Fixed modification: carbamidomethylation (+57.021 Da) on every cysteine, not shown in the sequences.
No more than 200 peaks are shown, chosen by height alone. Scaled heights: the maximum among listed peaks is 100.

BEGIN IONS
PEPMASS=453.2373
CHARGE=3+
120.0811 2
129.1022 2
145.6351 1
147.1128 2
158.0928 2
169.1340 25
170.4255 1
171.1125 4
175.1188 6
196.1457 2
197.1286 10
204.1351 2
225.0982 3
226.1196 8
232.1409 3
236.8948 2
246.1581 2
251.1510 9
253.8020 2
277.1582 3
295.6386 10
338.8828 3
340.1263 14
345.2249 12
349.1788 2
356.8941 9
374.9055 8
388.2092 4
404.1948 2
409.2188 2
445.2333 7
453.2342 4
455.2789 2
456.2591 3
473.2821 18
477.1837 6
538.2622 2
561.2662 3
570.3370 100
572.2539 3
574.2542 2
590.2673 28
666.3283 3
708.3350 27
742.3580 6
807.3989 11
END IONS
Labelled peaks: 175.1188 y1 +R, 232.1409 y2 +G, 345.2249 y3 +I, 473.2821 y4 +Q, 570.3370 y5 +P, 251.1510 b2 +LH, 388.2092 b3 +H, 590.2673 b5 +SD, 295.6386 b5^2, 158.0928 y1-NH3, 456.2591 y4-NH3, 277.1582 y5-NH3^2, 572.2539 b5-H2O, 453.2342 parent^3, 171.1125 IG internal, 225.0982 HS internal, 226.1196 PQ internal, 340.1263 HSD internal, 477.1837 HHSD internal
Suggested sequence: LHHSDPTPQIGR
Posterior probability: 0.99
Other candidates: none found
Elemental formula: C58H92N20O18
Monoisotopic mass: 1356.6898 Da
Share of listed intensity explained: 63%
Neutral mass: 1356.690 Da
Order not fixed by the main ion series: L1-H2, S4-D5, P6-T7

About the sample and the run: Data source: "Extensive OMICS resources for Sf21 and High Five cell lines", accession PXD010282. The study's record names Spodoptera frugiperda and Trichoplusia ni. Experimental condition: strain: High Five; material: cells; extract: tryptic peptides, high pH reversed-phase prefractionated; method: MaxQuant Andromeda peak list, HCD FTMS. Cleavage enzyme: trypsin. Where isotope peaks gave a fragment's charge, it was converted to its singly charged m/z.